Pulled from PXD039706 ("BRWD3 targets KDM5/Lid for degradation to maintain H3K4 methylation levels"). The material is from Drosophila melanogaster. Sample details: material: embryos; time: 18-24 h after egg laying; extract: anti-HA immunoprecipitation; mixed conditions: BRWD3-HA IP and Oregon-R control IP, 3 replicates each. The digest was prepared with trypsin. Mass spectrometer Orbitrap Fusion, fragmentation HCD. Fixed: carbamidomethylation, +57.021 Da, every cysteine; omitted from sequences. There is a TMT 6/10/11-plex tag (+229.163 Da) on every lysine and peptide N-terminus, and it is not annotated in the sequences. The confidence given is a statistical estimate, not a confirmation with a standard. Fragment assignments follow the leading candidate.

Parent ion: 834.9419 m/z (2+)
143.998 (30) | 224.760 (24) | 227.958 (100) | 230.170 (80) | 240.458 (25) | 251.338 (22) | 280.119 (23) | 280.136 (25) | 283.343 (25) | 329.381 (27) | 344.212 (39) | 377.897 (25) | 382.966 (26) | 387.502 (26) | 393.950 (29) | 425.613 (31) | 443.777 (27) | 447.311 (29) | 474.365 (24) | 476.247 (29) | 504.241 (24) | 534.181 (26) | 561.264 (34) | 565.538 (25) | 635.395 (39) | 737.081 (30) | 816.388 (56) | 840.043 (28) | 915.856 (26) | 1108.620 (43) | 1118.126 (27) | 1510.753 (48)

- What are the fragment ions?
  y2 = 447.311, y4 = 635.395, y9 = 1108.620, b1 = 344.212, b2 = 504.241, b3 = 561.264, b6 = 816.388, a2 = 476.247, intact tag = 230.170

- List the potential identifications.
  NCGPGTAFSTAK
Chance of being right: 99%

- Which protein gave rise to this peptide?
  Tequila, isoform G (teq, Q9VSU2), residues 637 to 648.

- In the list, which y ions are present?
  y2, y4 and y9.

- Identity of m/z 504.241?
  The ion b2 accounts for m/z 504.241: the first 2 residues (NC), charge 1+.

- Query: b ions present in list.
  b1, b2, b3 and b6.